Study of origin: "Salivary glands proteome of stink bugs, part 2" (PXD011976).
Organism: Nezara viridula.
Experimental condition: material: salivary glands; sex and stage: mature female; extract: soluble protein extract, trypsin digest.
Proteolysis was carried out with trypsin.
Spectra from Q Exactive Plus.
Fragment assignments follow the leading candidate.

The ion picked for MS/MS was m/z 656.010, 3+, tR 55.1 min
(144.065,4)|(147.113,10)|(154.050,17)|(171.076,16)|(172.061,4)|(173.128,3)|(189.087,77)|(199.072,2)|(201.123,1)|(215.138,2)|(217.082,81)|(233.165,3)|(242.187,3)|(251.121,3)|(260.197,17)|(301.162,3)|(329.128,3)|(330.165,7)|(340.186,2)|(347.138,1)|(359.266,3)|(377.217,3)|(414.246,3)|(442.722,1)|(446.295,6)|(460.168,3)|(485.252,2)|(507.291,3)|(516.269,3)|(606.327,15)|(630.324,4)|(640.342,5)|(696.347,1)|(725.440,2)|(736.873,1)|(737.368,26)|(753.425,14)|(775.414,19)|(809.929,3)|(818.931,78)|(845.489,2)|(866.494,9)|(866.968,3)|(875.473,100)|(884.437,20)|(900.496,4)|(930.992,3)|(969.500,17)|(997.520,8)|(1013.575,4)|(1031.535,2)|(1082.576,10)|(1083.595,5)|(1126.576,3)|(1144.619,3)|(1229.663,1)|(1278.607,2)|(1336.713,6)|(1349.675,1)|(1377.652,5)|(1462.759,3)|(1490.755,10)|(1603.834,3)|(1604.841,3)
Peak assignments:
y1	147.113
y2	260.197
y3	359.266
y4	446.295
y5	606.327
y6	737.368
y7	884.437
y7^2	442.722
y8	997.520
y13^2	775.414
y14^2	818.931
y15^2	875.473
b2	217.082
b3	330.165
b6	630.324
b9	969.500
b9^2	485.252
b10	1082.576
y2-H2O	242.187
y4-NH3^2	215.138
y14-H2O^2	809.929
y16-H2O^2	930.992
b2-H2O	199.072
a2	189.087
internal LS-CO	173.128
internal LS	201.123
internal SGR	301.162
internal C[Carbamidomethyl]SV-H2O	329.128
internal PLE	340.186
internal C[Carbamidomethyl]SV	347.138
internal LSGR	414.246
Proposed sequence: SELSGRPLELFMC[Carbamidomethyl]SVLK [99%]
Explained intensity: 78%; Source protein: small monomeric GTPase (NEZAVI_LOCUS15183, A0A9P0HSI1); Taxon: Nezara viridula